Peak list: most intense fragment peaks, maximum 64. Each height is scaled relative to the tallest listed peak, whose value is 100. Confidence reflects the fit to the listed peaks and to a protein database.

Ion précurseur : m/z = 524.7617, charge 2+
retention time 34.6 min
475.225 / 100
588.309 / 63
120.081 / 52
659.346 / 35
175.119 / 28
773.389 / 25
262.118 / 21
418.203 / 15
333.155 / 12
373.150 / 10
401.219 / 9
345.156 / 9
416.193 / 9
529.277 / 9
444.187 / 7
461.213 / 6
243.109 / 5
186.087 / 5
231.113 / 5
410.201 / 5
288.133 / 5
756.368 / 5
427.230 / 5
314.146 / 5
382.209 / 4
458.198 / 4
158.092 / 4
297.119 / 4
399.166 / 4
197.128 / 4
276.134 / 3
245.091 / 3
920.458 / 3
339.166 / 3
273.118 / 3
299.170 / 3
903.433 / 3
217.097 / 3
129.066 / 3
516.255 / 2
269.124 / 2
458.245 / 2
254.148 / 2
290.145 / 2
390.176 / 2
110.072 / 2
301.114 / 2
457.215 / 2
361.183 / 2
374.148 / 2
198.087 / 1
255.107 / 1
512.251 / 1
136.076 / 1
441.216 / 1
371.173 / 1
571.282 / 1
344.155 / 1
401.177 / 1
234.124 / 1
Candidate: GAFNALGGADR 99%
Bonds covered: 9 of 10; Protein: Endoplasmic reticulum-Golgi intermediate compartment protein 1 (ERGIC1, Q969X5); Species: Homo sapiens; Residues whose order the peaks leave open: G1-A2
Fragment assignments:
120.081: immonium F
129.066: b2+
158.092: y1-NH3+
175.119: y1+
186.087: int(NA)
234.124: int(FN-CO)
262.118: int(FN)
273.118: y2-NH3+
276.134: b3+
290.145: y2+
299.170: int(NAL)
301.114: int(GGAD)
333.155: int(AFN)
344.155: y3-NH3+
361.183: y3+
373.150: b4-NH3+
390.176: b4+
401.177: y4-NH3+
418.203: y4+
444.187: b5-NH3+
457.215: y5-H2O+
458.198: y5-NH3+
461.213: b5+
475.225: y5+
571.282: y6-NH3+
588.309: y6+
659.346: y7+
756.368: y8-NH3+
773.389: y8+
903.433: y9-NH3+
920.458: y9+

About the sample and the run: Sample origin: Homo sapiens. For these spectra the fragmentation method was HCD.